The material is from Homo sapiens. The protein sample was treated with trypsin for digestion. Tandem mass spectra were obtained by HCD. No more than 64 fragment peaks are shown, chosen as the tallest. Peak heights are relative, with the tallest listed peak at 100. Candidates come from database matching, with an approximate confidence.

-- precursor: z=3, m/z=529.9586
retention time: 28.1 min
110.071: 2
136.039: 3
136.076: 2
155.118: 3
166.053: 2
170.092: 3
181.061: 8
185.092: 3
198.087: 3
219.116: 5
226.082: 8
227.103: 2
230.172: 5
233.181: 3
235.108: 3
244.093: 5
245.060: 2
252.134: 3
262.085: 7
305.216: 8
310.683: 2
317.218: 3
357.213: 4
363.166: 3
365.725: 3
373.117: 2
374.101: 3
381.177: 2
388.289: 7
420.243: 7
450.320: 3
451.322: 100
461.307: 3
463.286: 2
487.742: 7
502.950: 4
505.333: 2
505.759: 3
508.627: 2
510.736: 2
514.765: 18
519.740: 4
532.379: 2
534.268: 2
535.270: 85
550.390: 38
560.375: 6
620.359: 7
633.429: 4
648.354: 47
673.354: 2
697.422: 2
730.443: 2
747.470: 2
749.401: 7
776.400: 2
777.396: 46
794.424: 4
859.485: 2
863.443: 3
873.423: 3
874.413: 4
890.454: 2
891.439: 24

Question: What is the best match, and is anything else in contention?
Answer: [+304.2071]-DDIENM[+15.9949]VK[+304.2071] (99%)

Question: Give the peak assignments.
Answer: 226.082: internal EN-H2O, 244.093: internal EN, 262.085: internal NM[+15.9949], 305.216: intact tag, 420.243: b1, 451.322: y1, 508.627: precursor-CH4SO+++, 532.379: y2-H2O, 535.270: b2, 550.390: y2, 620.359: a3, 633.429: y3-CH4SO, 648.354: b3, 697.422: y3, 747.470: y4-CH4SO, 749.401: a4, 777.396: b4, 863.443: a5, 873.423: b5-H2O, 874.413: b5-NH3, 891.439: b5

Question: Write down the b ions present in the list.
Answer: b1, b2, b3, b4 and b5.

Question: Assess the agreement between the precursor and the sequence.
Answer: With a calculated m/z of 529.9563, the error comes to +4.3 ppm.

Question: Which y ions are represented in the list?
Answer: y1, y2 and y3.